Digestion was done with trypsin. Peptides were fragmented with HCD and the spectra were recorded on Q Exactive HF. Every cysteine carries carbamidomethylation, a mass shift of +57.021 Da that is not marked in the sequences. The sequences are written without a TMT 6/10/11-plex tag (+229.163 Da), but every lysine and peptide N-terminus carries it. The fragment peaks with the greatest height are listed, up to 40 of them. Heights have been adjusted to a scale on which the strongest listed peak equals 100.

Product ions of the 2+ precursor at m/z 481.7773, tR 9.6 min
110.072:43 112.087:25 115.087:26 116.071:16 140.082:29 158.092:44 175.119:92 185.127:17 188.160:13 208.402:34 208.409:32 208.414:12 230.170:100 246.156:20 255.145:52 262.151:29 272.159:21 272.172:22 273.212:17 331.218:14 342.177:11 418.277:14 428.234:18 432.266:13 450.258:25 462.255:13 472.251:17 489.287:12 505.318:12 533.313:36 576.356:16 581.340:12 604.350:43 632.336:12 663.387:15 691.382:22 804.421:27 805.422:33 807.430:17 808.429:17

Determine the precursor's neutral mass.
961.540 Da, which is the difference m/z − 1.00728 multiplied by 2.

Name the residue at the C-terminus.
Arginine (R).

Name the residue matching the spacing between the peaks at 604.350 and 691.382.
The spacing of 87.032 matches serine (S), whose residue mass is 87.032.

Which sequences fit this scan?
TTTASPR (very high, 99%)

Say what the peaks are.
112.09: immonium R-NH3, 158.09: y1-NH3, 175.12: y1, 230.17: whole tag, 255.15: y2-NH3, 272.17: y2, 331.22: b1, 342.18: y3-NH3, 432.27: b2, 505.32: a3, 533.31: b3, 576.36: a4, 604.35: b4, 632.34: y6, 663.39: a5, 691.38: b5